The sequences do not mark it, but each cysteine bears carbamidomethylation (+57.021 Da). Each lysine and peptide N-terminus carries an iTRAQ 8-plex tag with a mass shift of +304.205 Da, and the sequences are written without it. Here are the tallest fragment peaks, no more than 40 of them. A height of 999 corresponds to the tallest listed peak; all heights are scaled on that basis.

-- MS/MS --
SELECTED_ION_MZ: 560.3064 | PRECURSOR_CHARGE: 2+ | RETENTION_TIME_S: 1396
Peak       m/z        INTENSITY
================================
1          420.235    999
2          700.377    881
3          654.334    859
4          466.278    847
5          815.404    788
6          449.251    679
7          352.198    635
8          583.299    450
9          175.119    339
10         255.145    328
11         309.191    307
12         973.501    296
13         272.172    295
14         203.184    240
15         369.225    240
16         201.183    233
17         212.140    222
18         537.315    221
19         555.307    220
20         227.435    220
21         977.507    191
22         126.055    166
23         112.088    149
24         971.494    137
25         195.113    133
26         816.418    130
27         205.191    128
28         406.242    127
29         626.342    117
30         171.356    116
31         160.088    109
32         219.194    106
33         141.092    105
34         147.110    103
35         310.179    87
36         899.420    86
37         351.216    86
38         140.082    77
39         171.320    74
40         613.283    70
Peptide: DYAPPPR (very strong)
Mods: only the fixed ones
Chemical formula: C44[13C]7H78N13[15N]O14
Theoretical neutral mass: 1118.6027 Da
Precursor error: -4.0 ppm
Share of listed intensity explained: 64%
Backbone bonds with an ion: 6 of 6
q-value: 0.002
Observed mass: 1118.598 Da
Order taken from the database: none
Fragment annotation: y1 (175.119) | y2 (272.172) | y3 (369.225) | y4 (466.278) | y5 (537.315) | y6 (700.377) | b1 (420.235) | b2 (583.299) | b3 (654.334) | y2-NH3 (255.145) | y3-H2O (351.216) | y3-NH3 (352.198) | y4-NH3 (449.251) | a2 (555.307) | a3 (626.342) | PP internal (195.113) | immonium R-NH3 (112.088)

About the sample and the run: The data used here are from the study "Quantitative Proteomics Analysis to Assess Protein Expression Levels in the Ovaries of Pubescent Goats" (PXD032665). Taxonomy: Capra hircus. Sample details: strain: Anhui white goat; material: ovary; itraq mix: prepubertal and pubertal ovaries. Peptides were generated by digestion with trypsin. Source instrument: Q Exactive HF.